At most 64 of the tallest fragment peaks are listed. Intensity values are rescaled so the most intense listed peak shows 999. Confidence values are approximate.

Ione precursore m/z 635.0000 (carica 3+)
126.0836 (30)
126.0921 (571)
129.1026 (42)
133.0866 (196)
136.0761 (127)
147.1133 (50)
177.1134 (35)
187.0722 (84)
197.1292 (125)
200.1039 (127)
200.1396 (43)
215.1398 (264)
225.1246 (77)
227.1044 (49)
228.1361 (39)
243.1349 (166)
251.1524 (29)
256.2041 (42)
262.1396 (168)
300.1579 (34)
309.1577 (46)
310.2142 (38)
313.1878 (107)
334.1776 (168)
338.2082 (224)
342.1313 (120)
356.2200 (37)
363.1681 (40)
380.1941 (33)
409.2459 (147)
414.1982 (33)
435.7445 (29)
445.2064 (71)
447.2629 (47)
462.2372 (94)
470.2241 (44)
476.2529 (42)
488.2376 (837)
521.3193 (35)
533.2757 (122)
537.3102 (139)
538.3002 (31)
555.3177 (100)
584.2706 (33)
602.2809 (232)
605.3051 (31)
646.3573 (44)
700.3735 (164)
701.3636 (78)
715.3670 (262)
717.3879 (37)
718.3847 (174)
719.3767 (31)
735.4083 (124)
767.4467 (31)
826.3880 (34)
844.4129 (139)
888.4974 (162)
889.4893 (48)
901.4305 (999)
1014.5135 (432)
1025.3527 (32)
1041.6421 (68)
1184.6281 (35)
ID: ELLAQYK(+43.01)IGELNPEDK
Est. probability: 0.99
Chemical formula: C84H135N21O29; Calculated mass: 1901.9735 Da; Matched intensity: 70%; Bonds covered: 12 of 15; Protein match: Sulfite oxidase, mitochondrial (SUOX, P51687); Location: 150-165; Organism: Homo sapiens; Residues the ladder does not order: E1-L2, A4-Q5, P13-E14
Peak identities:
126.0836 (30) = none
126.0921 (571) = none
129.1026 (42) = y1-H2O
133.0866 (196) = none
136.0761 (127) = immonium Y
147.1133 (50) = y1
177.1134 (35) = none
187.0722 (84) = internal GE
197.1292 (125) = none
200.1039 (127) = internal AQ
200.1396 (43) = internal LN-CO
215.1398 (264) = a2
225.1246 (77) = b2-H2O
227.1044 (49) = internal PE
228.1361 (39) = internal LN
243.1349 (166) = b2
251.1524 (29) = none
256.2041 (42) = none
262.1396 (168) = y2
300.1579 (34) = internal IGE
309.1577 (46) = none
310.2142 (38) = none
313.1878 (107) = internal LAQ
334.1776 (168) = none
338.2082 (224) = b3-H2O
342.1313 (120) = internal PED
356.2200 (37) = b3
363.1681 (40) = internal AQY
380.1941 (33) = none
409.2459 (147) = b4-H2O
414.1982 (33) = y7-NH3++
435.7445 (29) = none
445.2064 (71) = none
447.2629 (47) = none
462.2372 (94) = none
470.2241 (44) = y4-H2O
476.2529 (42) = internal LAQY
488.2376 (837) = y4
521.3193 (35) = none
533.2757 (122) = none
537.3102 (139) = b5-H2O
538.3002 (31) = none
555.3177 (100) = b5
584.2706 (33) = y5-H2O
602.2809 (232) = y5
605.3051 (31) = none
646.3573 (44) = none
700.3735 (164) = b6-H2O
701.3636 (78) = none
715.3670 (262) = y6
717.3879 (37) = none
718.3847 (174) = b6
719.3767 (31) = none
735.4083 (124) = none
767.4467 (31) = none
826.3880 (34) = y7-H2O
844.4129 (139) = y7
888.4974 (162) = none
889.4893 (48) = b7
901.4305 (999) = y8
1014.5135 (432) = y9
1025.3527 (32) = none
1041.6421 (68) = none
1184.6281 (35) = none

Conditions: Sampled organism(s): Homo sapiens. Digest: trypsin. Peptides were fragmented with HCD.